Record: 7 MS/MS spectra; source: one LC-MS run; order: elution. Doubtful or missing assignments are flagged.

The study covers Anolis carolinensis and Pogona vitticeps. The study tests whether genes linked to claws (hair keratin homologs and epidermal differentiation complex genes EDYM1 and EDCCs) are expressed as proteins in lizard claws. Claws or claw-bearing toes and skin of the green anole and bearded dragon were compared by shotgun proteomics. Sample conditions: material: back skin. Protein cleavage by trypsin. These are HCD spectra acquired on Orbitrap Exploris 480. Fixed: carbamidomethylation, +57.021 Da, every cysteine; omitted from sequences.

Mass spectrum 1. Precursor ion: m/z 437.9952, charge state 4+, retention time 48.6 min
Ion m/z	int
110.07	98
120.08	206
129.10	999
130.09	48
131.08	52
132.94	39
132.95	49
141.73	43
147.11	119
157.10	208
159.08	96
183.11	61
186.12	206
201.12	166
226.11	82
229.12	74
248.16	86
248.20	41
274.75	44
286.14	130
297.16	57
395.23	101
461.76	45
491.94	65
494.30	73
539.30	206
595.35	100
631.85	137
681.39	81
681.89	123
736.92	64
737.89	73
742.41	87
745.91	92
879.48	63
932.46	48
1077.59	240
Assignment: TGVEVGKPTHFTVFTK selected as M+1
Probability: 0.99
Ion assignments: immonium H 110.07, immonium F 120.08, y1-H2O 129.10, y1-NH3 130.09, a2 131.08, y1 147.11, int GV 157.10, b2 159.08, int TV-H2O 183.11, int GK 186.12, int TV 201.12, int VE 229.12, y2 248.16, int GVE 286.14, y3 395.23, y4 494.30, y9++ 539.30, y5 595.35, y11++ 631.85, y12++ 681.39, y12++ isotope 681.89, y13-H2O++ 736.92, y6 742.41, y13++ 745.91, y7 879.48, y9 1077.59

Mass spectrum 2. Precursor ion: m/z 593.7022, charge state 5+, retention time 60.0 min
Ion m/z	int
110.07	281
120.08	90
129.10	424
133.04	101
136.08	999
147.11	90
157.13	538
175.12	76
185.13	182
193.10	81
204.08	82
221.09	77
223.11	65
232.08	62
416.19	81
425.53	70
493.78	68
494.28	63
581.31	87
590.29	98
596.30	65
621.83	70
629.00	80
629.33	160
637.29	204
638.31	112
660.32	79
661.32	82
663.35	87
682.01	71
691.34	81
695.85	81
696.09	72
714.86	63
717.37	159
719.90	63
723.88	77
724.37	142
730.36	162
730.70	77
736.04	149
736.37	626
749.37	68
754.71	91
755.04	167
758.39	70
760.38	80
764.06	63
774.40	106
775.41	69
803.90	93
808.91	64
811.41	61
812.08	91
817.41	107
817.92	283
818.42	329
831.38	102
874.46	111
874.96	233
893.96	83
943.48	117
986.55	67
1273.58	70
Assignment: ALSDHHIYLEGTLLKPN(+0.98)MVTGGHACTK
Probability: 0.80
Ion assignments: immonium H 110.07, y1-H2O 129.10, immonium C(cam) 133.04, immonium Y 136.08, y1 147.11, a2 157.13, b2 185.13, y8++ 416.19, b10++ 590.29, y12++ 637.29, b12-H2O++ 660.32, b6 661.32, y14-NH3++ 749.37, b7 774.40, y8 831.38, y12 1273.58

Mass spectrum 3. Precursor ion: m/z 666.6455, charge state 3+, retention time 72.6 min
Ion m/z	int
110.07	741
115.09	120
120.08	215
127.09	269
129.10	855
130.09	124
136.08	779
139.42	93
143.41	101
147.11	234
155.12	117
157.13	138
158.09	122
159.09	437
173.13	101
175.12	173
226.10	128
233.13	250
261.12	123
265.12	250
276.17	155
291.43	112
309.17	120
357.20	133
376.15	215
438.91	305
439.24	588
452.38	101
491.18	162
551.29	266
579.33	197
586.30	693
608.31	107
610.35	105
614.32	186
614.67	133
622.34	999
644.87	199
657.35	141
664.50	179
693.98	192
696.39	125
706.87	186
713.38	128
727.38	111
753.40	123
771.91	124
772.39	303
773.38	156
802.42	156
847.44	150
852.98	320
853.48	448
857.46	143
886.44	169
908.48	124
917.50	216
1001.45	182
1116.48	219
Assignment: HK(+43.01)ELAPYDDNWFYTR
Probability: 0.85
Ion assignments: immonium H 110.07, immonium F 120.08, immonium Y 136.08, y1-NH3 158.09, immonium W 159.09, y1 175.12, int PY-CO 233.13, int PY 261.12, int YT 265.12, y2 276.17, b2 309.17, int PYD 376.15, y3 439.24, int PYDD 491.18, b4 551.29, y4 586.30, b5 622.34, y5 772.39, y6 886.44, y7 1001.45, y8 1116.48

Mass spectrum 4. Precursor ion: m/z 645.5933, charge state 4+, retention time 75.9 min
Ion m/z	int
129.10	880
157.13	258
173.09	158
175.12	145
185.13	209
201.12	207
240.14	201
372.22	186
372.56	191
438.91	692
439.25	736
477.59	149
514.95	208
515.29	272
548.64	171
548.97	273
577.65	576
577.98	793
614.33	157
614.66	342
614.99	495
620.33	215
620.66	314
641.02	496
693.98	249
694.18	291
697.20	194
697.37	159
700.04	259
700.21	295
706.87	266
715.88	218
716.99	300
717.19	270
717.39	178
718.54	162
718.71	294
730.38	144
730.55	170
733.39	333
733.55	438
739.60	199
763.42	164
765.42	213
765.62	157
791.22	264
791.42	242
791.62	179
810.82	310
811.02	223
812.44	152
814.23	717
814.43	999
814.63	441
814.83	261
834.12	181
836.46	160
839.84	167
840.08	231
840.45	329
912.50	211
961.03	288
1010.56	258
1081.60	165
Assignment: GDVDLSAPSLEGDLKGPEIDIRGPK selected as M+1
Probability: 0.55
Ion assignments: y1-H2O 129.10, y18+++ 641.02, y15++ 812.44, y17++ 912.50, y18++ 961.03, y10 1081.60

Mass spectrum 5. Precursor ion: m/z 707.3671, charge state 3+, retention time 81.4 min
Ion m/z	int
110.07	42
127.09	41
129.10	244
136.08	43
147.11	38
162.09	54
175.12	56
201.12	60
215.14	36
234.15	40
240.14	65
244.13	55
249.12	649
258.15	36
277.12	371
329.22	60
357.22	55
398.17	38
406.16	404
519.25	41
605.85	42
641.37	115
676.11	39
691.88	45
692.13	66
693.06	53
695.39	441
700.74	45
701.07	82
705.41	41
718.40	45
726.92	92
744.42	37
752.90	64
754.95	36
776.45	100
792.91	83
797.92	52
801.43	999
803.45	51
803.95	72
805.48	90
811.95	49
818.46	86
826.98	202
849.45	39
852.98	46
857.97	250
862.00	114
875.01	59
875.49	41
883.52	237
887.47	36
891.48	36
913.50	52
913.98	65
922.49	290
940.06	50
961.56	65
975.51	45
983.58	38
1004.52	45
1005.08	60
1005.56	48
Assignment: (+26.02)-SYELPDGQVITIGNERFR
Probability: 0.35
Ion assignments: immonium Y 136.08, y1 175.12, int IT 215.14, a2 249.12, b2 277.12, int PDGQ 398.17, b3 406.16, b4 519.25, y12++ 695.39, y13++ 752.90, y14-NH3++ 792.91, y14++ 801.43, y15-NH3++ 849.45, y15++ 857.97, y7 891.48, y16-NH3++ 913.98, y16++ 922.49, y8-NH3 975.51

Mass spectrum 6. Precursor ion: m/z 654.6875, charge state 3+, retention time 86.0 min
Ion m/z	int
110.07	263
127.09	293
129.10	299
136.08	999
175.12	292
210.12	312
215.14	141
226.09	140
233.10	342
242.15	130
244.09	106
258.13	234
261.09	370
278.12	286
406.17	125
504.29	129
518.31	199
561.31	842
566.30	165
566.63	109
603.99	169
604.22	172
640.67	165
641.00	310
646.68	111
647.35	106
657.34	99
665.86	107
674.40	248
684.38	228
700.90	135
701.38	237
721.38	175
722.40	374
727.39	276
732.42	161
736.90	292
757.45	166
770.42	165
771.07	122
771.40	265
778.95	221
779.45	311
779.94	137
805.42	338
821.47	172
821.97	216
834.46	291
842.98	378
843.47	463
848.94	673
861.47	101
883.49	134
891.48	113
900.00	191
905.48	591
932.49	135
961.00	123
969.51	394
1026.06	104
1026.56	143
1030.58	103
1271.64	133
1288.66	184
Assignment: YNQLLRIEEELGSK(+43.01)AR
Probability: 0.85
Ion assignments: immonium Y 136.08, y1 175.12, int QL 242.15, b2-NH3 261.09, b2 278.12, b3 406.17, y4 504.29, y5 561.31, y11-NH3++ 657.34, y11++ 665.86, y6 674.40, b12-NH3++ 721.38, y12++ 722.40, y13++ 778.95, y13++ isotope 779.45, y14-NH3++ 834.46, y14++ 842.98, y14++ isotope 843.47, y15++ 900.00, y8 932.49, b8 1030.58, b10-NH3 1271.64, b10 1288.66

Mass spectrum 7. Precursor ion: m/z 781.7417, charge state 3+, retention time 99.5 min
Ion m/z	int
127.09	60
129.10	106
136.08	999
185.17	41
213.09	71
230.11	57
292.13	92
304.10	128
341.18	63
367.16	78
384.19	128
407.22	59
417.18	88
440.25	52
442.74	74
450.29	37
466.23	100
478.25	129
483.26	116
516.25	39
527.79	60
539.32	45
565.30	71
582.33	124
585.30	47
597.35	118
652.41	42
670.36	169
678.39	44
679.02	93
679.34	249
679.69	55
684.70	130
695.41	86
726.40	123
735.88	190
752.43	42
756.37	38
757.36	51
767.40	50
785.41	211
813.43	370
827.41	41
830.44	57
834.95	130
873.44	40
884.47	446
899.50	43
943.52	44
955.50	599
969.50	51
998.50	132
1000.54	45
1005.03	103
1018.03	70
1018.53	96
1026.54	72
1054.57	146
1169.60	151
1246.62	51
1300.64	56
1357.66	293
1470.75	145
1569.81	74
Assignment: AGYPDK(+43.01)VVIGMDVAASEFFRK
Probability: 0.85
Ion assignments: y1-H2O 129.10, immonium Y 136.08, int PD 213.09, int AAS 230.11, b3 292.13, int GMD 304.10, int PDK(+43.01) 384.19, y6++ 407.22, int IGMD 417.18, y7++ 442.74, y3 450.29, y8++ 478.25, int PDK(+43.01)V 483.26, y9++ 527.79, int PDK(+43.01)VV 582.33, y10++ 585.30, y4 597.35, y12++ 679.34, y18+++ 684.70, int PDK(+43.01)VVI 695.41, y5 726.40, y13++ 735.88, b7-H2O 756.37, y14++ 785.41, y6 813.43, y15++ 834.95, y7 884.47, y8 955.50, b9-NH3 969.50, y18-NH3++ 1018.03, y18-NH3++ isotope 1018.53, y18++ 1026.54, y9 1054.57, y10 1169.60, y11 1300.64, y12 1357.66, y13 1470.75, y14 1569.81